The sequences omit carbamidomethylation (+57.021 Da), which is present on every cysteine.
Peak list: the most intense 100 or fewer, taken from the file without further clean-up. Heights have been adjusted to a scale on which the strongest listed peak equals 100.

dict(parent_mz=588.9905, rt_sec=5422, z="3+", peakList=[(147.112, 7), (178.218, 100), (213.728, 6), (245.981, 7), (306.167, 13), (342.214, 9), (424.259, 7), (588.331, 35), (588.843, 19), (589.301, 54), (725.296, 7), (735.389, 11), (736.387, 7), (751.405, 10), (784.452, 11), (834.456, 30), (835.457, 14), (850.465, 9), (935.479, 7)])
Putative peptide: VK(+114.04)LLDTMVDTFLQK
Assignment confidence: high
Chemical formula: C79H133N19O24S; Calculated monoisotopic mass: 1763.9492 Da; Share of listed intensity explained: 13%; Backbone bonds with an ion: 5 of 13; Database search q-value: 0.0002; Protein match: Polyamine-modulated factor 1 (PMF1, Q6P1K2); Observed mass: 1763.950 Da
Fragment annotation:
  147.112 y1
  751.405 y6
  850.465 y7
  342.214 b2
  784.452 b6

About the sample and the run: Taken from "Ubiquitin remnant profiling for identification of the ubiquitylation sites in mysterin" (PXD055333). Organism of origin: Homo sapiens. Experimental condition: strain: HEK293T; material: cells; genotype: mysterin RING finger mutant (H4014N) overexpression; extract: K-ε-GG ubiquitin remnant peptide enrichment. Digestion was done with trypsin. The instrument was Orbitrap Fusion Lumos, and the fragmentation method was HCD.